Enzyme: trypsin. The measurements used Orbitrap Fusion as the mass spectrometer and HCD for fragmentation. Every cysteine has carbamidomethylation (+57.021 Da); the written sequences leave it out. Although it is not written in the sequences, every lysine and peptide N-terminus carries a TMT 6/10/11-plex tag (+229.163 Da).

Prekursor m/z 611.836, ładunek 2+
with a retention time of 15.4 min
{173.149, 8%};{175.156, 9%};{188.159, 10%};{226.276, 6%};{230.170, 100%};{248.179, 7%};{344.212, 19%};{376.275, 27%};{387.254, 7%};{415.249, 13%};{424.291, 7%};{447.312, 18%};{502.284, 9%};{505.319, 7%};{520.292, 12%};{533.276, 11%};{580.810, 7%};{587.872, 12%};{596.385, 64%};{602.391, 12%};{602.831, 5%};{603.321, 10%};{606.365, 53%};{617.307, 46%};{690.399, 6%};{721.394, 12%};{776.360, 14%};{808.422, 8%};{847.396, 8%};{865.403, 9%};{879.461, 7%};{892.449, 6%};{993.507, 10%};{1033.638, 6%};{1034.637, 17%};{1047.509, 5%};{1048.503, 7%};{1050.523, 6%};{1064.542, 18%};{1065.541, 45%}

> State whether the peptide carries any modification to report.
No modifications to list.

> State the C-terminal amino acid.
Lysine, K.

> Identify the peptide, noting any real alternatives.
#1 TSDQDAK: firm, 98%

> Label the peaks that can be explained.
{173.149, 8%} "n/a";{175.156, 9%} "n/a";{188.159, 10%} "n/a";{226.276, 6%} "n/a";{230.170, 100%} "intact tag";{248.179, 7%} "n/a";{344.212, 19%} "n/a";{376.275, 27%} "y1+";{387.254, 7%} "n/a";{415.249, 13%} "n/a";{424.291, 7%} "n/a";{447.312, 18%} "y2+";{502.284, 9%} "n/a";{505.319, 7%} "n/a";{520.292, 12%} "n/a";{533.276, 11%} "b3+";{580.810, 7%} "n/a";{587.872, 12%} "n/a";{596.385, 64%} "n/a";{602.391, 12%} "n/a";{602.831, 5%} "parent-H2O++";{603.321, 10%} "parent-NH3++";{606.365, 53%} "n/a";{617.307, 46%} "n/a";{690.399, 6%} "y4+";{721.394, 12%} "n/a";{776.360, 14%} "b5+";{808.422, 8%} "n/a";{847.396, 8%} "b6+";{865.403, 9%} "n/a";{879.461, 7%} "n/a";{892.449, 6%} "y6+";{993.507, 10%} "n/a";{1033.638, 6%} "n/a";{1034.637, 17%} "n/a";{1047.509, 5%} "n/a";{1048.503, 7%} "n/a";{1050.523, 6%} "n/a";{1064.542, 18%} "n/a";{1065.541, 45%} "n/a"